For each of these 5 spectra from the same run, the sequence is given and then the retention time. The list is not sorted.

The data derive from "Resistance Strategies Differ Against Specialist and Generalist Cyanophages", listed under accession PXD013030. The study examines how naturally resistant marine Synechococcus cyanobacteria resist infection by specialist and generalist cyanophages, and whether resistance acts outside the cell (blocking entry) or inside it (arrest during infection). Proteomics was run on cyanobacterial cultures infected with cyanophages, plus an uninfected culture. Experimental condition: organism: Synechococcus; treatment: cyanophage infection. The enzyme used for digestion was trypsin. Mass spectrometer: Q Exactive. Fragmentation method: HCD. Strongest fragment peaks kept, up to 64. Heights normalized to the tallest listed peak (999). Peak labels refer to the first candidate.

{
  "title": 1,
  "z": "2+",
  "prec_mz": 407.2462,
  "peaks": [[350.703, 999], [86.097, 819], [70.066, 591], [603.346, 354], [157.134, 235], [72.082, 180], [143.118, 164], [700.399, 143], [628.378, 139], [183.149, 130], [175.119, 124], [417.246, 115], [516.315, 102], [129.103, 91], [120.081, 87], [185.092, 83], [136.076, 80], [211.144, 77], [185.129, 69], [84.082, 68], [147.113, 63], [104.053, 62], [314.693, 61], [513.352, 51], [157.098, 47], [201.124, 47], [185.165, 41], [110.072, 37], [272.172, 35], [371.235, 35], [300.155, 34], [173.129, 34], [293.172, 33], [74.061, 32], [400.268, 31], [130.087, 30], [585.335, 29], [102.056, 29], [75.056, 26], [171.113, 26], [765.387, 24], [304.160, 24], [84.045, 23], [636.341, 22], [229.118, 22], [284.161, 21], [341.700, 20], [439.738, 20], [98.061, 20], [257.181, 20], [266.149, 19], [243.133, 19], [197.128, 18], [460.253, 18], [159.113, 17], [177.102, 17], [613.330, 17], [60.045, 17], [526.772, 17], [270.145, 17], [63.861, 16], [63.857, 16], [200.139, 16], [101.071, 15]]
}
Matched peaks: Imm-S at 60.045; Imm-P at 70.066; Imm-V at 72.082; Imm-E-H2O at 84.045; Imm-L/I at 86.097; Imm-E at 102.056; internal-PS-CO at 157.098; y1 at 175.119; a2 at 183.149; internal-PS at 185.092; b2 at 211.144; internal-LE at 243.133; internal-PSV-H2O at 266.149; internal-PSV at 284.161; y5-H2O²⁺ at 293.172; y2 at 304.160; y6-H2O²⁺ at 341.700; y6²⁺ at 350.703; y3 at 417.246; y4 at 516.315; y5-H2O at 585.335; y5 at 603.346; y6 at 700.399
Matches:
#1 LPSVLER	confident, 99%
RT: 105.5 min

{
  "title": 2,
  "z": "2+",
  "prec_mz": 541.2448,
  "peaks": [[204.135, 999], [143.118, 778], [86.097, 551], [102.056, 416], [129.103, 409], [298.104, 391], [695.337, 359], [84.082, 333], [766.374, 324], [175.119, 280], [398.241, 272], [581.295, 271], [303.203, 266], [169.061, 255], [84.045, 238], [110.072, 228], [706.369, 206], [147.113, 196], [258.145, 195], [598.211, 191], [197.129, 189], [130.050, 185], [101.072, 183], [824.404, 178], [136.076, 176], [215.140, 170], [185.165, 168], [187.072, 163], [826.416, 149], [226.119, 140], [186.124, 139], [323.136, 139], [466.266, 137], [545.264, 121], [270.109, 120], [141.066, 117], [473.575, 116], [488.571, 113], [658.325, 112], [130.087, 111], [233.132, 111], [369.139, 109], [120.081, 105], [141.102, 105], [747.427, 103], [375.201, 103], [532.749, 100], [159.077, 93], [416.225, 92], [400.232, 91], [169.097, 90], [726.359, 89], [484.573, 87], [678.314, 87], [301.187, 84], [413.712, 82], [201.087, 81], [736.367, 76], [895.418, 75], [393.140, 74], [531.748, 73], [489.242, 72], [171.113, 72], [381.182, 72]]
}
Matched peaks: Imm-E-H2O at 84.045; Imm-K-NH3 at 84.082; a1 at 102.056; y1-H2O at 129.103; y1-NH3 at 130.087; Imm-Y at 136.076; y1 at 147.113; a2 at 159.077; b2-H2O at 169.061; y2-H2O at 186.124; b2 at 187.072; y2 at 204.135; b3-H2O at 298.104; y3 at 303.203; b4-H2O at 369.139; internal-NDY at 393.140; y4 at 466.266; y5 at 581.295; b6-H2O at 598.211; y6-NH3 at 678.314; y6 at 695.337; y7 at 766.374; y8 at 895.418
Matches:
#1 EGEANDYVGK	confident, 99%
RT: 57.6 min

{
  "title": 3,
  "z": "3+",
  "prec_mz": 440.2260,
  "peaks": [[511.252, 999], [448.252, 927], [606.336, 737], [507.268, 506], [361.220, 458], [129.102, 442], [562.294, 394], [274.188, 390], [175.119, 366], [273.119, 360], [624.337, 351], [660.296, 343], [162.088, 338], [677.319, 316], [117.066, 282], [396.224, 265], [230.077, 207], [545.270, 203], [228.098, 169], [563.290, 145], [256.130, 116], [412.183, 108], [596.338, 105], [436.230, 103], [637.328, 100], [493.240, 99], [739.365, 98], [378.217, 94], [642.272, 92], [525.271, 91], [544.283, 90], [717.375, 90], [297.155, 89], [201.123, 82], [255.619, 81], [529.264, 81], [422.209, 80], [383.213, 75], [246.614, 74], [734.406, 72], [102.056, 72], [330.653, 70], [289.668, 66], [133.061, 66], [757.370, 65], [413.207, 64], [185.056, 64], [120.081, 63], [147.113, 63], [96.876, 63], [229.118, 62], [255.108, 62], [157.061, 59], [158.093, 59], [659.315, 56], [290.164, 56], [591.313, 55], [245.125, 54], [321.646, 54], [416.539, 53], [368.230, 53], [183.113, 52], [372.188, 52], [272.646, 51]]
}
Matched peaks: a1 at 102.056; y1-NH3 at 158.093; y1 at 175.119; internal-DL-CO at 201.123; internal-DL at 229.118; internal-N(+0.98)N at 230.077; b5-H2O²⁺ at 256.130; y5-H2O²⁺ at 272.646; y2 at 274.188; b3-H2O at 297.155; y6-NH3²⁺ at 330.653; y3 at 361.220; b4-H2O at 396.224; y4 at 448.252; b5-H2O at 511.252; b5 at 529.264; y5-H2O at 544.283; y5-NH3 at 545.270; y5 at 562.294; b6-H2O at 624.337; y6-H2O at 659.315; y6-NH3 at 660.296; y6 at 677.319; b7-H2O at 739.365; b7 at 757.370
Matches:
#1 EGKVDLN(+0.98)NSSVR	confident, 99%
RT: 62.5 min

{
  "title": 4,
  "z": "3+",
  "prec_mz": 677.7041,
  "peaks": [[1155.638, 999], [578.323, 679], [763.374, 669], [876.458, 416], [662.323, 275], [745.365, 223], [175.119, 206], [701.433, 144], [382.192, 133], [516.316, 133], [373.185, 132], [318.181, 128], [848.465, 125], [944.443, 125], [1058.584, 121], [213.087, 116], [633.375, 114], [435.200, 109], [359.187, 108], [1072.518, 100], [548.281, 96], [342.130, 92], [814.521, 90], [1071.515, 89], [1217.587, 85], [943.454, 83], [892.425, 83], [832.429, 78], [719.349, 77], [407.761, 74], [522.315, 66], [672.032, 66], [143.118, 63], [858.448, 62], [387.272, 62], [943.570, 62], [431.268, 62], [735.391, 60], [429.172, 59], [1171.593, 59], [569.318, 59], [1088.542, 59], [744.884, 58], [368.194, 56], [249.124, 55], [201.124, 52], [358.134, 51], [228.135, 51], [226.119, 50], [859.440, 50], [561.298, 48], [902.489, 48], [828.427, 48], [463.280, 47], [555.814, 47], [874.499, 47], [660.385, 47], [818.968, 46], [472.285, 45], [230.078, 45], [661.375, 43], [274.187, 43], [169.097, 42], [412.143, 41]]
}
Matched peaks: y1 at 175.119; internal-PD at 213.087; internal-LN at 228.135; y2 at 274.187; internal-PDE at 342.130; b6-H2O²⁺ at 373.185; b6²⁺ at 382.192; y3 at 387.272; y6²⁺ at 407.761; b3 at 435.200; y7-H2O²⁺ at 463.280; y7²⁺ at 472.285; y4 at 516.316; b4 at 548.281; y9-H2O²⁺ at 569.318; y9²⁺ at 578.323; b5 at 662.323; prec-NH3³⁺ at 672.032; y5 at 701.433; b6-H2O at 745.365; b6 at 763.374; y6 at 814.521; a7 at 848.465; b7-H2O at 858.448; b7-NH3 at 859.440; b7 at 876.458; y7 at 943.570; y8 at 1058.584; b9-NH3 at 1071.515; b9-NH3+i at 1072.518; b9 at 1088.542; y9 at 1155.638; b10 at 1217.587
Matches:
#1 RYDLNTLPDELK(+57.02)ELVR	probable, 90%
RT: 193.6 min

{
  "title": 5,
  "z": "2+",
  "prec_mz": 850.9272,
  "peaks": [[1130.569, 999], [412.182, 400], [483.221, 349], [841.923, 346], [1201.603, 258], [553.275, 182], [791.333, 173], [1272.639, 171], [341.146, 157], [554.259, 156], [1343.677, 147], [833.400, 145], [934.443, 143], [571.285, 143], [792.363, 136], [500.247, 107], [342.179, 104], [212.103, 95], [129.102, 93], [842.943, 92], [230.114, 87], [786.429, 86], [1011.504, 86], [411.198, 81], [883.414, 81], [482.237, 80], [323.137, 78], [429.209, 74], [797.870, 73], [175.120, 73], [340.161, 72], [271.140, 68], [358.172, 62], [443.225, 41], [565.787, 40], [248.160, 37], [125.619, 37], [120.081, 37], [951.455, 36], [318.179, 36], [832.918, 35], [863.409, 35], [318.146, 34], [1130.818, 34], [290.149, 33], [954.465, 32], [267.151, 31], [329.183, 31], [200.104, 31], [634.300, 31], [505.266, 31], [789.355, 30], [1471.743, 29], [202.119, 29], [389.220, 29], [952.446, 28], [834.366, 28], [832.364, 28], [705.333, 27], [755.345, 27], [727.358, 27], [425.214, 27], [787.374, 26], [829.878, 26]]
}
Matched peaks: internal-QA at 200.104; a2 at 202.119; b2-H2O at 212.103; b2 at 230.114; y2 at 248.160; internal-QAA at 271.140; internal-VAAS at 329.183; b3-H2O at 340.161; b3-NH3 at 341.146; internal-QAAA at 342.179; b3 at 358.172; b4-H2O at 411.198; b4-NH3 at 412.182; b4 at 429.209; b5-H2O at 482.237; b5-NH3 at 483.221; b5 at 500.247; y4 at 505.266; b6-H2O at 553.275; b6-NH3 at 554.259; y11²⁺ at 565.787; b6 at 571.285; y5 at 634.300; y6 at 705.333; y15-H2O²⁺ at 727.358; y7 at 792.363; prec-H2O²⁺ at 841.923; y8 at 863.409; y9 at 934.443; y11 at 1130.569; y12 at 1201.603; y13 at 1272.639; y14 at 1343.677; y15 at 1471.743
Matches:
#1 QTQAAAPVAASAEEQKT	confident, 99%
RT: 70.4 min